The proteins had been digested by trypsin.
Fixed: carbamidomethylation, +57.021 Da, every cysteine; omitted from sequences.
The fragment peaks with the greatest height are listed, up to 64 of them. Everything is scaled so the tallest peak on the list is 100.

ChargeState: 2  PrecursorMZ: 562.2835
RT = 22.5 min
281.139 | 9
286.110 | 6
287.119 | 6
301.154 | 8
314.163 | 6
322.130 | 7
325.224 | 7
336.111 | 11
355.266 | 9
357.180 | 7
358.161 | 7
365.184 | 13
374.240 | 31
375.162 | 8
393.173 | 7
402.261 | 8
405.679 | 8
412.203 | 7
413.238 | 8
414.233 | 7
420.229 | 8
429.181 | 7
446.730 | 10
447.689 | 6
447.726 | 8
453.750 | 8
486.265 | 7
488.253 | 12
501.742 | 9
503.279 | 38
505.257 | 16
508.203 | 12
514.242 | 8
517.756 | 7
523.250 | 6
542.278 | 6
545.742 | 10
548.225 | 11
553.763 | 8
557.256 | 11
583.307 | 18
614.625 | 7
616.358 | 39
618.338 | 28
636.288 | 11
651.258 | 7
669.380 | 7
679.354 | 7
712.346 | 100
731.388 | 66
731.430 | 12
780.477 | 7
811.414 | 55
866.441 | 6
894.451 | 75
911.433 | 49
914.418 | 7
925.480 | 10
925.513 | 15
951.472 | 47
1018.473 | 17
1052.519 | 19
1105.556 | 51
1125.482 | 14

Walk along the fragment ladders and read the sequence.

Precursor m/z 562.2835 at 2+ works out to 1122.552 Da neutral mass.

The y-ion series, read from the C-terminus, with a start of 19.018 (water plus a proton):
y 374.240: +355.222 = a gap, left open
y 503.279: +129.039 = E
y 616.358: +113.079 = L/I
y 731.388: +115.030 = D
y 894.451: +163.063 = Y
y 951.472: +57.021 = G
y 1052.519: +101.047 = T
What is left from the last y ion to MH+: 71.04 = A

Reading the b ions from the N-terminus, with a proton (1.007) as the start:
b 393.173: +392.166 = a gap, left open
b 508.203: +115.030 = D

Result: ATGYDLE[gap 355.222], incomplete where a mass is shown. Read L as L or I.

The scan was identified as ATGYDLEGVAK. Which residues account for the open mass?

- GVAK: calculated 355.222, observed 355.222
Whole peptide: calculated 1122.556 Da, measured 1122.552.

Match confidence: 99%
Fragment ions:
374.24: y4
503.28: y5
616.36: y6
731.39: y7
894.45: y8
447.73: y8 2+
951.47: y9
1052.52: y10
393.17: b4
508.20: b5
517.76: y10-H2O 2+
375.16: b4-H2O
553.76: p-NH3 2+
358.16: internal DLE